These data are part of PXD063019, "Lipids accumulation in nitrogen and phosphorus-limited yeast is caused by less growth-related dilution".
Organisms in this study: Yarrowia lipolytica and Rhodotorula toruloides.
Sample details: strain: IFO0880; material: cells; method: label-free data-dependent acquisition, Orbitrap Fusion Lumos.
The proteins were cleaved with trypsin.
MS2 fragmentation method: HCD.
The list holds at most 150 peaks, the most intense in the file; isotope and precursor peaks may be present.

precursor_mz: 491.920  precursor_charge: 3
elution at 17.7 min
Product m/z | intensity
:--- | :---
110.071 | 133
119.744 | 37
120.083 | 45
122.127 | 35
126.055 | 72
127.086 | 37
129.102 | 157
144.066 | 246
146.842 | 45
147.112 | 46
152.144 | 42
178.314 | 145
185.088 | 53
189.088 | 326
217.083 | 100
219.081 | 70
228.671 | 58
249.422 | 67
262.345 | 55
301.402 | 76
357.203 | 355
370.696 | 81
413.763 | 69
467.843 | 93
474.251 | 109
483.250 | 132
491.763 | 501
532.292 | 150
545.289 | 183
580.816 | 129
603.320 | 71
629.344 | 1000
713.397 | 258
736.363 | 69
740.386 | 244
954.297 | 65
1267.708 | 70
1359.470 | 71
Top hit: DTPPHAAAPAQQAAK (90%)
Mods: none | Calculated mass: 1472.7372 Da | Share of listed intensity explained: 54% | Backbone bonds with an ion: 5 of 14 | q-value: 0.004 | Protein match: BY PROTMAP: gi|472581792|gb|EMS19507.1| translation initiation factor eIF-4B [Rhodosporidium toruloides NP11] gi|647402528|emb|CDR48761.1| RHTO0S20e00826g1_1 [Rhodosporidium toruloides] (FGENESH: predicted gene_15.31, A0A0K3CMK3) | Protein positions: 452-466 | Taxon: Rhodotorula toruloides
Ion assignments: Imm-H at 110.071, y1-18 at 129.102, y1 at 147.112, a2 at 189.088, b2 at 217.083, y7^2+ at 357.203, PPHAA internal at 474.251, y11^2+ at 532.292, PPHAAA internal at 545.289, y12^2+ at 580.816, y13^2+ at 629.344, y7 at 713.397